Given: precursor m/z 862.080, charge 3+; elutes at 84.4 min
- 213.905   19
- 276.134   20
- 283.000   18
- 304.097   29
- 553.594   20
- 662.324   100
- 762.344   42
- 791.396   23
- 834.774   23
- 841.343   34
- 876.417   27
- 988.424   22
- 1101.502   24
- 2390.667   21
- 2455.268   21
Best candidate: GAFASLSELHC[Carbamidomethyl]DK[Acetyl]LHVDPENFR, low, 60%
Peaks accounted for: 662.324 is y(5); 876.417 is y(7); 276.134 is b(3)

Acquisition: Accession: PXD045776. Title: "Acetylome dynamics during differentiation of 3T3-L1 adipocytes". The origin of the sample is Mus musculus. The study follows how protein lysine acetylation changes during differentiation of mouse 3T3-L1 preadipocytes into mature adipocytes. Cells were sampled at the start of differentiation (day 0), an intermediate stage (day 5) and a terminal stage (day 10) in triplicate, and acetylated peptides were enriched and quantified label-free. Sample details: strain: 3T3-L1; material: differentiating adipocyte cells; extract: acetyl-lysine peptide immunoaffinity enrichment. Enzyme: trypsin. MS used: Q Exactive HF.